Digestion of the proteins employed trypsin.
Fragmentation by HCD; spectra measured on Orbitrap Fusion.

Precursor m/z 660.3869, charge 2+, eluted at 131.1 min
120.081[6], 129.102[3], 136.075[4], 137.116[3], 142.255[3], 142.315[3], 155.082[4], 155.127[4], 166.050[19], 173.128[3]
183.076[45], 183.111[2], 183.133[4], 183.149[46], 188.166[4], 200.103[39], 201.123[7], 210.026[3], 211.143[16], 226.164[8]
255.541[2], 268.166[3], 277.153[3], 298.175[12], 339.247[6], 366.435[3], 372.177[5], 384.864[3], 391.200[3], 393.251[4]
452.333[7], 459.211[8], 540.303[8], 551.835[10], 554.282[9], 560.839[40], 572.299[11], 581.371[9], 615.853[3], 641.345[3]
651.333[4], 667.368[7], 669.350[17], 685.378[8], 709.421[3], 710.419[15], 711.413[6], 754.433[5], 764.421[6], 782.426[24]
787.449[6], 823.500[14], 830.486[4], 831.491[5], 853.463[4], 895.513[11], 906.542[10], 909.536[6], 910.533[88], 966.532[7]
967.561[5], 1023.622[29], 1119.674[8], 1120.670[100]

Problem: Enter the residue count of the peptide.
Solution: 12 amino acid residues.

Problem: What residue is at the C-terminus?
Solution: Lysine (K)

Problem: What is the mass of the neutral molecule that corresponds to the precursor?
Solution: First m/z − 1.00728, then × 2: 1318.759 Da.

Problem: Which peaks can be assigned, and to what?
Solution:
* 155.127 = y1
* 226.164 = y2
* 339.247 = y3
* 452.333 = y4
* 581.371 = y5
* 710.419 = y6
* 823.500 = y7
* 910.533 = y8
* 1023.622 = y9
* 1120.670 = y10
* 560.839 = y10²⁺
* 200.103 = b2
* 137.116 = y1-H2O
* 551.835 = y10-H2O²⁺
* 183.076 = b2-NH3
* 173.128 = int. LS-CO
* 183.111 = int. LS-H2O
* 183.149 = int. PL-CO
* 201.123 = int. LS
* 211.143 = int. PL
* 298.175 = int. PLS
* 372.177 = int. LEE
* 459.211 = int. SLEE
* 540.303 = int. PLSLE
* 669.350 = int. PLSLEE

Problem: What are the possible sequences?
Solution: AQPLSLEELLAK(+8) (prob. 99%)